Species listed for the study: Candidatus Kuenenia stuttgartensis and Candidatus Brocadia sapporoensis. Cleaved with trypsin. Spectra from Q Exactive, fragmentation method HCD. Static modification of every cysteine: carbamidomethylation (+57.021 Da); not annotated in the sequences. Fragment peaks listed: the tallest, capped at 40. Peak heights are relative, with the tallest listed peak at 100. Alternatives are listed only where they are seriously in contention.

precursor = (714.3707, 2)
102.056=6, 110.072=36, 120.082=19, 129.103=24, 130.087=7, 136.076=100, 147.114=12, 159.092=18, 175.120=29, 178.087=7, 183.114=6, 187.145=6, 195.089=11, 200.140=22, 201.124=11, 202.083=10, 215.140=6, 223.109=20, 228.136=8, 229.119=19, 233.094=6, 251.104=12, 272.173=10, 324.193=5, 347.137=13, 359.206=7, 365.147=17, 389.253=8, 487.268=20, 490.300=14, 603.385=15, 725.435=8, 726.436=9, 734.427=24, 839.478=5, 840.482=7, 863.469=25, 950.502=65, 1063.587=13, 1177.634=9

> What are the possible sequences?
YSNLSEMLTTIR
Estimated confidence: 90%

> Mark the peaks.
{"immonium E": 102.06, "immonium Y": 136.08, "y1": 175.12, "int. LS-H2O": 183.11, "int. LT-CO": 187.15, "int. NL-CO": 200.14, "int. LS": 201.12, "int. SN": 202.08, "int. LT": 215.14, "a2": 223.11, "int. NL": 228.14, "b2-H2O": 233.09, "b2": 251.10, "b3-H2O": 347.14, "y6-NH3^2": 359.21, "b3": 365.15, "y3": 389.25, "y4": 490.30, "y5": 603.39, "y6": 734.43, "y7": 863.47, "y8": 950.50, "y9": 1063.59, "y10": 1177.63}

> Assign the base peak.
m/z 136.076 represents immonium Y, namely the immonium ion of tyrosine.